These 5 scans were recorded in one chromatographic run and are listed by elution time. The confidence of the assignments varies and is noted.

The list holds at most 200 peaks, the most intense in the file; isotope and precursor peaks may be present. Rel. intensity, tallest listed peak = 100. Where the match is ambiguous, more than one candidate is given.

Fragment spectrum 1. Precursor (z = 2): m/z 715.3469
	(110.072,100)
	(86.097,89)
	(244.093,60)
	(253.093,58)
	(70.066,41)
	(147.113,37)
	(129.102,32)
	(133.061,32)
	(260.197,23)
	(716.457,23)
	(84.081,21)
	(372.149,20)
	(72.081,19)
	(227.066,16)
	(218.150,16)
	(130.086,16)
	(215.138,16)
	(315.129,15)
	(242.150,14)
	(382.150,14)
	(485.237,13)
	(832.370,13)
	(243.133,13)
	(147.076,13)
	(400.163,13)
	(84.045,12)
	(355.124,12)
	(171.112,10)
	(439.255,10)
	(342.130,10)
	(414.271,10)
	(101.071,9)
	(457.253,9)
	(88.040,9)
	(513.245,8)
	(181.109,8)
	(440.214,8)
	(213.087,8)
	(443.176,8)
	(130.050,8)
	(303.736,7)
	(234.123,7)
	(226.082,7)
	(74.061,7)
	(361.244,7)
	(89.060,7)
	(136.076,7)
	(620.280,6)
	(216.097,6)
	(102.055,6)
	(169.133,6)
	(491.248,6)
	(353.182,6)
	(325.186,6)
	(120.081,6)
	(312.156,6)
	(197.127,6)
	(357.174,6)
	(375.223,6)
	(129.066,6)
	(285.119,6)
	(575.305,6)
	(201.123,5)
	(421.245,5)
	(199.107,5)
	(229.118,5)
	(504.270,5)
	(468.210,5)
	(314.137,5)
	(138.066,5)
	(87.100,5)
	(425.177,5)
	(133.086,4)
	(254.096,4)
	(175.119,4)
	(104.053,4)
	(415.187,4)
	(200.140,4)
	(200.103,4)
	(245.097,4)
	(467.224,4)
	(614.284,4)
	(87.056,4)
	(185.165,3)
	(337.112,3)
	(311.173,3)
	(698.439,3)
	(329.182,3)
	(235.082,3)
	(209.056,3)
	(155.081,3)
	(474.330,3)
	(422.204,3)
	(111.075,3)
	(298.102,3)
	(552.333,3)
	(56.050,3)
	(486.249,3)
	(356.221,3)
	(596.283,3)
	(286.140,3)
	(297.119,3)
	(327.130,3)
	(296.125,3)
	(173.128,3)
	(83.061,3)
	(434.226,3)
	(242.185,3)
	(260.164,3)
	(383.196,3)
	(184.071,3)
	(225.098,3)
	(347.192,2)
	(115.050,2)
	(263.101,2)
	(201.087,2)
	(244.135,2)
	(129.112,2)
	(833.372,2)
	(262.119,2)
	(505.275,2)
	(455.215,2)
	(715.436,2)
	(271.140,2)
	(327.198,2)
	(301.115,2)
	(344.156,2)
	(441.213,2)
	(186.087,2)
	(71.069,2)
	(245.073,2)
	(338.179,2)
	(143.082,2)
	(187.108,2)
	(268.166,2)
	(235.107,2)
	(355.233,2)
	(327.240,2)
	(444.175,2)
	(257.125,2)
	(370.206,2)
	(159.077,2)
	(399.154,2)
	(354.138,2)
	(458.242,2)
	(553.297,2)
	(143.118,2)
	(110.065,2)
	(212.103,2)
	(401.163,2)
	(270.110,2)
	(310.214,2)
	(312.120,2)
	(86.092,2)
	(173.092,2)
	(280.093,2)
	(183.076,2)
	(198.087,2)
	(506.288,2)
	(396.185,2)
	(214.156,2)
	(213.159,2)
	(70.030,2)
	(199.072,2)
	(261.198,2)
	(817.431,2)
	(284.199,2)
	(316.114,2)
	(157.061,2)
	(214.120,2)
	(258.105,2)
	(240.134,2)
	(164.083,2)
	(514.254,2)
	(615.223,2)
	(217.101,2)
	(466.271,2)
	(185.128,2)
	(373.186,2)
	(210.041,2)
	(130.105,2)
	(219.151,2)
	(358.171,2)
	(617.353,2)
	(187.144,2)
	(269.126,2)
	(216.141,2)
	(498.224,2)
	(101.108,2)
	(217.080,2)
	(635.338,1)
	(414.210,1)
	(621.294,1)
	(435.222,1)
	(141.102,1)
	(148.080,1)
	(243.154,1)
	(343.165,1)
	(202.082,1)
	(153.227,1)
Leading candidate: DQAGLLPDEGSEAK
How sure: 0.99
Elemental formula: C59H96N16O25; Neutral mass: 1428.679 Da
Annotation:
m/z 147.113: y1
m/z 218.150: y2
m/z 347.192: y3
m/z 434.226: y4
m/z 491.248: y5
m/z 620.280: y6
m/z 832.370: y8
m/z 244.093: b2
m/z 315.129: b3
m/z 372.149: b4
m/z 485.237: b5
m/z 129.102: y1-H2O
m/z 130.086: y1-NH3
m/z 200.140: y2-H2O
m/z 201.123: y2-NH3
m/z 329.182: y3-H2O
m/z 226.082: b2-H2O
m/z 227.066: b2-NH3
m/z 297.119: b3-H2O
m/z 298.102: b3-NH3
m/z 354.138: b4-H2O
m/z 355.124: b4-NH3
m/z 467.224: b5-H2O
m/z 468.210: b5-NH3
m/z 88.040: a1
m/z 216.097: a2
m/z 344.156: a4
m/z 242.150: int. AGL
m/z 257.125: int. QAG
m/z 284.199: int. GLL
m/z 342.130: int. PDE
m/z 355.233: int. AGLL
m/z 370.206: int. QAGL
m/z 399.154: int. PDEG
m/z 439.255: int. LLPD
m/z 455.215: int. LPDE
m/z 615.223: int. PDEGSE
m/z 70.066: immonium P
m/z 84.045: immonium E-H2O
m/z 84.081: immonium K-NH3
m/z 86.097: immonium L/I
m/z 101.071: immonium Q
m/z 101.108: immonium K
m/z 102.055: immonium E
m/z 71.069: immonium P 13C
m/z 87.100: immonium L/I 13C
m/z 217.101: a2 13C
m/z 219.151: y2 13C
m/z 243.154: int. AGL 13C
m/z 245.097: b2 13C
m/z 833.372: y8 13C

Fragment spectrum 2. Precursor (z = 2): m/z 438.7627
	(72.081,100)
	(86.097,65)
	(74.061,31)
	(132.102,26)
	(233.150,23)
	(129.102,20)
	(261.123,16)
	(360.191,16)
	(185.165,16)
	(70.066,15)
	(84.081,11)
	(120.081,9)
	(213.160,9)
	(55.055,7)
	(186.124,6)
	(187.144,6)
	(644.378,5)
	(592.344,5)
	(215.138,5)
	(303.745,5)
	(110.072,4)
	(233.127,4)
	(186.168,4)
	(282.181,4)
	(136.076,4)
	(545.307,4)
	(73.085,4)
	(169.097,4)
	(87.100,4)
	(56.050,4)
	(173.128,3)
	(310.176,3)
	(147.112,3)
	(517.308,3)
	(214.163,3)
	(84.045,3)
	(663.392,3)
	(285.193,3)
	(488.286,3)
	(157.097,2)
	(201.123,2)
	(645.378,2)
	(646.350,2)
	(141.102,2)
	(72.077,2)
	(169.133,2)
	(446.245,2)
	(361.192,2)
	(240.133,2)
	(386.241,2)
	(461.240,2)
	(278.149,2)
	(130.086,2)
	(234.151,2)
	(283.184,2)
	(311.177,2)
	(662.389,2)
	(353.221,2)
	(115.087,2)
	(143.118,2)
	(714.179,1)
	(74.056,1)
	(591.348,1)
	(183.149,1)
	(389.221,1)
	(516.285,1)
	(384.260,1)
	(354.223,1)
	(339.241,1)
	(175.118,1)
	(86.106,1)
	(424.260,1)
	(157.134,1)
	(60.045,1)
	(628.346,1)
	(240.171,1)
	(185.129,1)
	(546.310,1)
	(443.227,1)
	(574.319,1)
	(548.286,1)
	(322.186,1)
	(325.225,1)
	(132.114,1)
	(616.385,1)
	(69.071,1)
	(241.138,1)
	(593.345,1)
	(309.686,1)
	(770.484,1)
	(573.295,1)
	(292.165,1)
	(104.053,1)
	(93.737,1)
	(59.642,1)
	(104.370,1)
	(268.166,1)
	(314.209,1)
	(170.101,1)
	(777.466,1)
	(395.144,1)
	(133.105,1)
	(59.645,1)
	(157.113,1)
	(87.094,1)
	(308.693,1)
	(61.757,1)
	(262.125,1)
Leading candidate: VGKPYVTL
How sure: 0.95
Elemental formula: C42H69N9O11; Neutral mass: 875.511 Da
Annotation:
m/z 132.102: y1
m/z 233.150: y2
m/z 157.097: b2
m/z 285.193: b3
m/z 545.307: b5
m/z 644.378: b6
m/z 215.138: y2-H2O
m/z 314.209: y3-H2O
m/z 574.319: y5-H2O
m/z 268.166: b3-NH3
m/z 129.102: a2
m/z 616.385: a6
m/z 173.128: int. VT-CO
m/z 186.124: int. GK
m/z 201.123: int. VT
m/z 233.127: int. PY-CO
m/z 261.123: int. PY
m/z 360.191: int. PYV
m/z 389.221: int. KPY
m/z 461.240: int. PYVT
m/z 488.286: int. KPYV
m/z 70.066: immonium P
m/z 72.081: immonium V
m/z 74.061: immonium T
m/z 84.081: immonium K-NH3
m/z 86.097: immonium L/I
m/z 136.076: immonium Y
m/z 73.085: immonium V 13C
m/z 87.100: immonium L/I 13C
m/z 133.105: y1 13C
m/z 234.151: y2 13C
m/z 262.125: int. PY 13C
m/z 361.192: int. PYV 13C
m/z 546.310: b5 13C
m/z 645.378: b6 13C

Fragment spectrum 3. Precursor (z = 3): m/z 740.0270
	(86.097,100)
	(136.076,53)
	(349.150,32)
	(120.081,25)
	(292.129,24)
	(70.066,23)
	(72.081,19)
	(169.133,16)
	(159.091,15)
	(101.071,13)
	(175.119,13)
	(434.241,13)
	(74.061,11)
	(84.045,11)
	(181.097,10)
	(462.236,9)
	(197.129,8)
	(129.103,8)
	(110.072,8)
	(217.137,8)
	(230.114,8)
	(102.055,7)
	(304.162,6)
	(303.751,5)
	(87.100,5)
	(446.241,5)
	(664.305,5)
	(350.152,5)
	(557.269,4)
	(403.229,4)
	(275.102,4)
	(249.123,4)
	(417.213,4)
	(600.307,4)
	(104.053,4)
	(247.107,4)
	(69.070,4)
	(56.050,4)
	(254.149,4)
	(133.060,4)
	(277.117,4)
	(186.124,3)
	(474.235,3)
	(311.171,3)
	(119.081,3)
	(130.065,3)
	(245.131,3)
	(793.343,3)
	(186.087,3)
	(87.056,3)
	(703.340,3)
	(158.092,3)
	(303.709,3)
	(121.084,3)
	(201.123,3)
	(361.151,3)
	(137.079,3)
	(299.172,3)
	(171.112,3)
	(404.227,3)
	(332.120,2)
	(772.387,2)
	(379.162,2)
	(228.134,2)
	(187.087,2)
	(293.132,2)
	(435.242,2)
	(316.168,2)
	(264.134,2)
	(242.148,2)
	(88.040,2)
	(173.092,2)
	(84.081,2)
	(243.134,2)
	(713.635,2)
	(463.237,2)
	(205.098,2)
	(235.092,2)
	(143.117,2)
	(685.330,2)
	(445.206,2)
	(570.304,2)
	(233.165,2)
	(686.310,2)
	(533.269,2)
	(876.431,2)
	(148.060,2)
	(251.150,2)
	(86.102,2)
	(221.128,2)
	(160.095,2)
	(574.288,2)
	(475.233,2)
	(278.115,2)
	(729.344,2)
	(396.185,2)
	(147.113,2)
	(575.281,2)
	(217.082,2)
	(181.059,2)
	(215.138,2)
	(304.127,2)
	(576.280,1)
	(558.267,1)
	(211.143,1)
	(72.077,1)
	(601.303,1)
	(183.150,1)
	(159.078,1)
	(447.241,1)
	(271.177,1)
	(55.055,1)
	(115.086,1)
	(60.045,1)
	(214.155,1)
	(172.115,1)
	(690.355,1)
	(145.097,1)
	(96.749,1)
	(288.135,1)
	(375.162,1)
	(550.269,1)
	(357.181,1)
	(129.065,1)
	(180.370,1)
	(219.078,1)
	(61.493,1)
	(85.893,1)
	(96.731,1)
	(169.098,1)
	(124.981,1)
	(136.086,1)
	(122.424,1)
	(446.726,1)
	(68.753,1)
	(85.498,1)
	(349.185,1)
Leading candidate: YQGIPVGGYTQIFENM(+15.99)VER via the M+1 peak
How sure: 0.99
Elemental formula: C99H149N25O31S; Neutral mass: 2217.059 Da (M+1 peak)
Annotation:
m/z 175.119: y1
m/z 304.162: y2
m/z 403.229: y3
m/z 550.269: y4
m/z 664.305: y5
m/z 793.343: y6
m/z 292.129: b2
m/z 349.150: b3
m/z 462.236: b4
m/z 772.387: b8
m/z 158.092: y1-NH3
m/z 600.307: y5-CH4SO
m/z 275.102: b2-NH3
m/z 332.120: b3-NH3
m/z 445.206: b4-NH3
m/z 264.134: a2
m/z 434.241: a4
m/z 143.117: int. GI-CO
m/z 169.133: int. PV-CO
m/z 171.112: int. GI
m/z 183.150: int. IP-CO
m/z 186.087: int. QG
m/z 197.129: int. PV
m/z 211.143: int. IP
m/z 214.155: int. QI-CO
m/z 230.114: int. TQ
m/z 242.148: int. QI
m/z 249.123: int. FE-CO
m/z 254.149: int. PVG
m/z 277.117: int. FE
m/z 278.115: int. GGY
m/z 299.172: int. QGI
m/z 311.171: int. PVGG
m/z 361.151: int. NM(+15.99)V
m/z 379.162: int. GGYT
m/z 474.235: int. PVGGY
m/z 575.281: int. PVGGYT
m/z 70.066: immonium P
m/z 72.081: immonium V
m/z 74.061: immonium T
m/z 84.045: immonium E-H2O
m/z 86.097: immonium L/I
m/z 87.056: immonium N
m/z 101.071: immonium Q
m/z 102.055: immonium E
m/z 104.053: immonium M
m/z 120.081: immonium F
m/z 136.076: immonium Y
m/z 87.100: immonium L/I 13C
m/z 121.084: immonium F 13C
m/z 137.079: immonium Y 13C
m/z 293.132: b2 13C
m/z 350.152: b3 13C
m/z 435.242: a4 13C
m/z 463.237: b4 13C
m/z 576.280: int. PVGGYT 13C

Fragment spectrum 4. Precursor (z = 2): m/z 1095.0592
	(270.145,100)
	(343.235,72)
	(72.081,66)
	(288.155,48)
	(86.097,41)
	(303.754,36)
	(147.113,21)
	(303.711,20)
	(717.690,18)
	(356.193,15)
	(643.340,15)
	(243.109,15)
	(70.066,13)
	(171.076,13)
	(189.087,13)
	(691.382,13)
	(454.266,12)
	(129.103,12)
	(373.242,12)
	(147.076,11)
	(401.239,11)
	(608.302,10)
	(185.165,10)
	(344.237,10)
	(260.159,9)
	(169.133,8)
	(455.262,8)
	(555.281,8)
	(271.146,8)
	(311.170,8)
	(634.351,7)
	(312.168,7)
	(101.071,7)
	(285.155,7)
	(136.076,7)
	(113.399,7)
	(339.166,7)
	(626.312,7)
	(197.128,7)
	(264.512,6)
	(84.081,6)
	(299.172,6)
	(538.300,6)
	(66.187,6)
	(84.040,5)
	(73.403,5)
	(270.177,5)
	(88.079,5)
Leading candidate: STVIGNALANLAEEN(+0.98)GYQPVK
How sure: 0.70
Alternative assignments: STVIGNALAN(+0.98)LAEENGYQPVK (0.15)
Neutral mass: 2188.104 Da
Annotation (best match):
m/z 147.113: y1
m/z 343.235: y3
m/z 634.351: y5
m/z 691.382: y6
m/z 189.087: b2
m/z 288.155: b3
m/z 401.239: b4
m/z 643.340: b7
m/z 129.103: y1-H2O
m/z 454.266: y4-NH3
m/z 171.076: b2-H2O
m/z 270.145: b3-H2O
m/z 555.281: b6-NH3
m/z 626.312: b7-NH3
m/z 260.159: a3
m/z 373.242: a4
m/z 169.133: int. PV-CO
m/z 197.128: int. PV
m/z 243.109: int. GNA
m/z 285.155: int. IGN
m/z 299.172: int. NAL
m/z 356.193: int. IGNA
m/z 70.066: immonium P
m/z 72.081: immonium V
m/z 84.081: immonium K-NH3
m/z 86.097: immonium L/I
m/z 101.071: immonium Q
m/z 136.076: immonium Y
m/z 271.146: b3-H2O 13C
m/z 344.237: y3 13C

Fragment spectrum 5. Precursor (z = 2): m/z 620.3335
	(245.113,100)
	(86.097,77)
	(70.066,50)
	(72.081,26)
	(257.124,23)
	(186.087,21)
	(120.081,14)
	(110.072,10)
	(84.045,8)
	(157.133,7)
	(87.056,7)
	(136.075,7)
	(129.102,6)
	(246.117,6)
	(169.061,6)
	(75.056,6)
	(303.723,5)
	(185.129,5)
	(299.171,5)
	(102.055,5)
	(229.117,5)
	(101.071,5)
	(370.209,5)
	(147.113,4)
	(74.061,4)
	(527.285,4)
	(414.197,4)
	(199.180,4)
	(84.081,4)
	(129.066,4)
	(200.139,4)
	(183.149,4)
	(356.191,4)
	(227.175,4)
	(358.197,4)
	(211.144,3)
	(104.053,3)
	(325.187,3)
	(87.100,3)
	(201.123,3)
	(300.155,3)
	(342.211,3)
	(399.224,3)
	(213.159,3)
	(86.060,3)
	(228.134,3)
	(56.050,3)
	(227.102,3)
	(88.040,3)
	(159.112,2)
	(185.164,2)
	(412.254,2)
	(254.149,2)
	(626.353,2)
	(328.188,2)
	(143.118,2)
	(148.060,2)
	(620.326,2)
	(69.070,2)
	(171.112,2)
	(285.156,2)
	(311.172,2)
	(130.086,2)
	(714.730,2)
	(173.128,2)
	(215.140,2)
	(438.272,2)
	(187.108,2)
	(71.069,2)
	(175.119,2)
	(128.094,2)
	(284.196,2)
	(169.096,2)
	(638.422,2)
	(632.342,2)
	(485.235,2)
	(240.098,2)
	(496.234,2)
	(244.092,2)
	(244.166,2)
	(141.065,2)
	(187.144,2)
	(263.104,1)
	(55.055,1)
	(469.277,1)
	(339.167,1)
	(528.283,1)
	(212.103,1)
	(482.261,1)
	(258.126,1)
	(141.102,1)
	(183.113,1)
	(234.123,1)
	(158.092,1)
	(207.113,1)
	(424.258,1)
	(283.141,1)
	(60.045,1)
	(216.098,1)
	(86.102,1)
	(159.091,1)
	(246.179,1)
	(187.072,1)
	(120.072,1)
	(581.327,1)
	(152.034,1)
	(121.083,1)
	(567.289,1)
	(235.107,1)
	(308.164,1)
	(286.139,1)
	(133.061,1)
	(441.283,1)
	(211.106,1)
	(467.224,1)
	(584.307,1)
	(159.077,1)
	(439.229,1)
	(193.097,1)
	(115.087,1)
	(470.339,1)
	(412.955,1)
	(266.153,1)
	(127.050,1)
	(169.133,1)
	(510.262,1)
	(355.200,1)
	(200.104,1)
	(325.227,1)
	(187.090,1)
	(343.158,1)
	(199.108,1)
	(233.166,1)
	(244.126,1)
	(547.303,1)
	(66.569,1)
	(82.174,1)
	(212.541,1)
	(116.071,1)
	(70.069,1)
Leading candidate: GQAIVDLANLPE
How sure: 0.99
Elemental formula: C54H90N14O19; Neutral mass: 1238.652 Da
Annotation:
m/z 148.060: y1
m/z 245.113: y2
m/z 358.197: y3
m/z 186.087: b2
m/z 257.124: b3
m/z 370.209: b4
m/z 469.277: b5
m/z 584.307: b6
m/z 227.102: y2-H2O
m/z 169.061: b2-NH3
m/z 240.098: b3-NH3
m/z 158.092: a2
m/z 342.211: a4
m/z 441.283: a5
m/z 157.133: int. AI-CO
m/z 183.149: int. LP-CO
m/z 185.129: int. AI
m/z 185.164: int. IV-CO
m/z 200.104: int. QA
m/z 200.139: int. NL-CO
m/z 201.123: int. DL-CO
m/z 211.144: int. LP
m/z 213.159: int. IV
m/z 228.134: int. NL
m/z 229.117: int. DL
m/z 284.196: int. AIV
m/z 299.171: int. LAN
m/z 300.155: int. DLA
m/z 325.187: int. NLP
m/z 328.188: int. IVD
m/z 399.224: int. AIVD
m/z 412.254: int. QAIV
m/z 414.197: int. DLAN
m/z 70.066: immonium P
m/z 72.081: immonium V
m/z 84.045: immonium E-H2O
m/z 86.097: immonium L/I
m/z 87.056: immonium N
m/z 88.040: immonium D
m/z 101.071: immonium Q
m/z 102.055: immonium E
m/z 71.069: immonium P 13C
m/z 87.100: immonium L/I 13C
m/z 187.090: b2 13C
m/z 246.117: y2 13C
m/z 258.126: b3 13C

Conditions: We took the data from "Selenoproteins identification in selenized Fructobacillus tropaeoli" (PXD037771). The sample originates from Fructobacillus tropaeoli. The study examines how the lactic acid bacterium Fructobacillus tropaeoli CRL 2034 makes selenoproteins. Cells were grown with 0 or 5 ppm selenium, and their cell-free extracts were separated by size-exclusion chromatography with selenium detection by ICP-MS. The main selenium peak was then digested and analysed by shotgun proteomics. The sample: strain: CRL 2034; material: cell-free extract; medium: MRSf; time: 24 h growth; extract: size-exclusion chromatography selenium peak fraction, trypsin digest. enzyme=trypsin. Instrument: Q Exactive HF; fragmentation: HCD.